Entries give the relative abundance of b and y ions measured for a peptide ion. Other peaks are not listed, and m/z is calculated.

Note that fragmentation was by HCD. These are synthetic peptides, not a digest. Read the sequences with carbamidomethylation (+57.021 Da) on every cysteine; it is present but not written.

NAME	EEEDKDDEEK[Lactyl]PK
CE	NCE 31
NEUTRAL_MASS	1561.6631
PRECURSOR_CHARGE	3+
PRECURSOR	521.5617
|n|mz|norm. int. %|assignment|
|---:|---:|---:|---:|
|1|147.113|26|y_1|
|2|222.644|1|y_3^2|
|3|244.166|100|y_2|
|4|259.092|9|b_2|
|5|287.166|2|y_4^2|
|6|431.159|1|b_7^2|
|7|444.282|36|y_3|
|8|530.761|21|y_8^2|
|9|573.324|33|y_4|
|10|588.275|21|y_9^2|
|11|652.796|14|y_10^2|
|12|702.367|21|y_5|
|13|717.318|2|y_11^2|
|14|746.284|1|b_6|
|15|817.394|7|y_6|
|16|932.421|18|y_7|
|17|1060.516|1|y_8|
END

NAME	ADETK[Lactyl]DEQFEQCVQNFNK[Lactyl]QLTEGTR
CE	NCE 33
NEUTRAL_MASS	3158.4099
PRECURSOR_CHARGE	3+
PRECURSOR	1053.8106
|n|mz|norm. int. %|assignment|
|---:|---:|---:|---:|
|1|175.119|100|y_1|
|2|187.071|31|b_2|
|3|316.114|23|b_3|
|4|333.188|54|y_3|
|5|462.231|54|y_4|
|6|563.278|56|y_5|
|7|676.362|60|y_6|
|8|804.421|56|y_7|
|9|1004.537|55|y_8|
|10|1118.580|81|y_9|
|11|1265.648|33|y_10|
|12|1379.691|69|y_11|
|13|1507.750|28|y_12|
END

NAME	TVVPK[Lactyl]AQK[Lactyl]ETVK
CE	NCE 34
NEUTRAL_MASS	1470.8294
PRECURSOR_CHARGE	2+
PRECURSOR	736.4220
|n|mz|norm. int. %|assignment|
|---:|---:|---:|---:|
|1|147.113|13|y_1|
|2|201.123|89|b_2|
|3|246.181|3|y_2|
|4|300.192|6|b_3|
|5|347.229|5|y_3|
|6|397.245|4|b_4|
|7|476.271|3|y_4|
|8|538.303|4|y_8^2|
|9|586.830|100|y_9^2|
|10|636.364|10|y_10^2|
|11|676.388|7|y_5|
|12|804.446|10|y_6|
|13|875.483|35|y_7|
|14|1075.599|18|y_8|
|15|1172.652|91|y_9|
|16|1271.721|8|y_10|
END

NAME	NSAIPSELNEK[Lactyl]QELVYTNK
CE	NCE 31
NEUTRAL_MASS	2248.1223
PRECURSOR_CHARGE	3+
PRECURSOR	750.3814
|n|mz|norm. int. %|assignment|
|---:|---:|---:|---:|
|1|147.113|69|y_1|
|2|202.082|83|b_2|
|3|261.156|34|y_2|
|4|263.137|3|y_4^2|
|5|273.119|100|b_3|
|6|362.203|28|y_3|
|7|386.203|46|b_4|
|8|483.256|3|b_5|
|9|525.267|49|y_4|
|10|624.335|40|y_5|
|11|812.415|1|b_8|
|12|840.428|15|y_13^2|
|13|862.939|4|b_15^2|
|14|866.462|15|y_7|
|15|932.470|1|y_15^2|
|16|994.520|21|y_8|
|17|1055.500|11|b_10|
|18|1194.636|9|y_9|
|19|1255.616|7|b_11|
|20|1323.679|9|y_10|
|21|1437.722|4|y_11|
|22|1550.806|2|y_12|
|23|1625.802|2|b_14|
END

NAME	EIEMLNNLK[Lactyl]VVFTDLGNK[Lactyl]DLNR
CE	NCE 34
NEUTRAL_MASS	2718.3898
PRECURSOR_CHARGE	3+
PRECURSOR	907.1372
|n|mz|norm. int. %|assignment|
|---:|---:|---:|---:|
|1|145.085|28|y_2^2|
|2|175.119|100|y_1|
|3|243.134|18|b_2|
|4|289.162|21|y_2|
|5|402.246|38|y_3|
|6|844.387|20|b_7|
|7|888.453|74|y_7|
|8|1001.537|32|y_8|
|9|1217.612|61|y_10|
|10|1364.680|32|y_11|
END

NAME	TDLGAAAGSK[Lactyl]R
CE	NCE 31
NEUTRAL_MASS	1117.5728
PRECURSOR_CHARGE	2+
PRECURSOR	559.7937
|n|mz|norm. int. %|assignment|
|---:|---:|---:|---:|
|1|175.119|31|y_1|
|2|217.082|58|b_2|
|3|295.666|1|y_5^2|
|4|330.166|16|b_3|
|5|331.185|5|y_6^2|
|6|375.235|5|y_2|
|7|387.187|16|b_4|
|8|451.756|2|y_9^2|
|9|458.225|14|b_5|
|10|462.267|4|y_3|
|11|519.289|86|y_4|
|12|529.262|11|b_6|
|13|590.326|69|y_5|
|14|600.299|5|b_7|
|15|657.320|1|b_8|
|16|661.363|98|y_6|
|17|732.400|31|y_7|
|18|744.352|1|b_9|
|19|789.421|100|y_8|
|20|902.505|18|y_9|
|21|1017.532|2|y_10|
END

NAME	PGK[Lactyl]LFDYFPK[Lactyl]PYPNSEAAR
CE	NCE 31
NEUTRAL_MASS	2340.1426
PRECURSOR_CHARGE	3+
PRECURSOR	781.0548
|n|mz|norm. int. %|assignment|
|---:|---:|---:|---:|
|1|175.119|7|y_1|
|2|246.156|1|y_2|
|3|317.193|2|y_3|
|4|355.198|6|b_3|
|5|446.236|8|y_4|
|6|468.282|20|b_4|
|7|502.743|6|y_9^2|
|8|569.284|3|b_9^2|
|9|602.801|7|y_10^2|
|10|615.350|26|b_5|
|11|651.328|24|y_11^2|
|12|730.377|26|b_6|
|13|744.363|37|y_7|
|14|893.440|4|b_7|
|15|904.948|2|b_14^2|
|16|907.427|5|y_8|
|17|1004.480|100|y_9|
|18|1040.509|8|b_8|
|19|1301.648|30|y_11|
END

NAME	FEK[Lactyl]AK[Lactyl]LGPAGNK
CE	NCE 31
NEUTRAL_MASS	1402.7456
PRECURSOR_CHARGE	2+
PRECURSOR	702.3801
|n|mz|norm. int. %|assignment|
|---:|---:|---:|---:|
|1|147.113|40|y_1|
|2|261.156|14|y_2|
|3|277.118|21|b_2|
|4|318.177|23|y_3|
|5|389.214|3|y_4|
|6|428.748|2|y_8^2|
|7|464.267|1|y_9^2|
|8|477.234|53|b_3|
|9|486.267|31|y_5|
|10|543.289|100|y_6|
|11|548.271|14|b_4|
|12|564.325|14|y_10^2|
|13|628.846|2|y_11^2|
|14|656.373|65|y_7|
|15|748.388|7|b_5|
|16|856.489|42|y_8|
|17|861.472|2|b_6|
|18|927.526|54|y_9|
|19|1127.642|29|y_10|
|20|1256.684|1|y_11|
END

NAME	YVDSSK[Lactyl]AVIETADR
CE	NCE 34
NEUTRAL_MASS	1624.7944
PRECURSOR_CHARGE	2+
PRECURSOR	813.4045
|n|mz|norm. int. %|assignment|
|---:|---:|---:|---:|
|1|175.119|42|y_1|
|2|263.139|30|b_2|
|3|290.146|5|y_2|
|4|361.183|6|y_3|
|5|378.166|20|b_3|
|6|462.231|29|y_4|
|7|465.198|4|b_4|
|8|552.230|2|b_5|
|9|591.273|39|y_5|
|10|704.357|70|y_6|
|11|803.426|64|y_7|
|12|823.383|4|b_7|
|13|874.463|96|y_8|
|14|1074.579|44|y_9|
|15|1161.611|43|y_10|
|16|1248.643|49|y_11|
|17|1363.670|100|y_12|
|18|1462.738|5|y_13|
END

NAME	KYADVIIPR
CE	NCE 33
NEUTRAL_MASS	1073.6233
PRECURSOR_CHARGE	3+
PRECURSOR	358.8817
|n|mz|norm. int. %|assignment|
|---:|---:|---:|---:|
|1|136.589|2|y_2^2|
|2|175.119|100|y_1|
|3|272.172|94|y_2|
|4|292.166|3|b_2|
|5|363.203|13|b_3|
|6|385.256|59|y_3|
|7|478.230|22|b_4|
|8|498.340|20|y_4|
|9|577.298|17|b_5|
|10|690.382|5|b_6|
END

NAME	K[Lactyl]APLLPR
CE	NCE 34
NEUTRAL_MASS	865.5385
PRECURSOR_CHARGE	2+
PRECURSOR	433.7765
|n|mz|norm. int. %|assignment|
|---:|---:|---:|---:|
|1|175.119|15|y_1|
|2|272.160|3|b_2|
|3|272.172|10|y_2|
|4|298.194|17|b_5^2|
|5|298.200|17|y_5^2|
|6|369.213|1|b_3|
|7|385.256|15|y_3|
|8|498.340|18|y_4|
|9|595.381|100|b_5|
|10|595.393|100|y_5|
|11|666.430|12|y_6|
END

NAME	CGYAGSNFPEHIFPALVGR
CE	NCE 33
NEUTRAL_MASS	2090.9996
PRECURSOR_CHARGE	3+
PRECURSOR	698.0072
|n|mz|norm. int. %|assignment|
|---:|---:|---:|---:|
|1|175.119|12|y_1|
|2|218.059|85|b_2|
|3|232.140|11|y_2|
|4|306.695|4|y_6^2|
|5|331.209|6|y_3|
|6|381.123|100|b_3|
|7|444.293|7|y_4|
|8|452.160|6|b_4|
|9|505.301|19|y_9^2|
|10|509.181|2|b_5|
|11|515.330|7|y_5|
|12|569.822|2|y_10^2|
|13|612.383|79|y_6|
|14|618.348|40|y_11^2|
|15|691.883|14|y_12^2|
|16|748.904|4|y_13^2|
|17|759.451|93|y_7|
|18|792.420|12|y_14^2|
|19|820.931|41|y_15^2|
|20|856.449|43|y_16^2|
|21|872.535|50|y_8|
|22|937.981|10|y_17^2|
|23|966.492|7|y_18^2|
|24|1009.594|31|y_9|
|25|1138.637|15|y_10|
|26|1235.690|89|y_11|
|27|1382.758|5|y_12|
END

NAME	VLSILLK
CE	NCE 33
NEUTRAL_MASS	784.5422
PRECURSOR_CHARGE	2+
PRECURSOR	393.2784
|n|mz|norm. int. %|assignment|
|---:|---:|---:|---:|
|1|147.113|43|y_1|
|2|213.160|25|b_2|
|3|260.197|72|y_2|
|4|300.192|3|b_3|
|5|373.281|54|y_3|
|6|486.365|12|y_4|
|7|573.397|100|y_5|
|8|686.481|39|y_6|
END

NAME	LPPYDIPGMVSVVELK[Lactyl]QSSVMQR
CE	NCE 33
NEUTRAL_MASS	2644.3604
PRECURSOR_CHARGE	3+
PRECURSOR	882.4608
|n|mz|norm. int. %|assignment|
|---:|---:|---:|---:|
|1|175.119|75|y_1|
|2|211.144|7|b_2|
|3|303.178|3|y_2|
|4|354.179|100|y_6^2|
|5|434.218|12|y_3|
|6|471.260|3|b_4|
|7|533.286|3|y_4|
|8|586.287|11|b_5|
|9|699.371|9|b_6|
|10|707.350|9|y_6|
|11|796.424|10|b_7|
|12|835.409|17|y_7|
|13|853.445|6|b_8|
|14|905.987|21|b_16^2|
|15|1035.525|10|y_8|
|16|1083.554|3|b_10|
|17|1106.582|23|b_20^2|
|18|1148.609|6|y_9|
|19|1277.652|7|y_10|
|20|1497.766|4|b_14|
END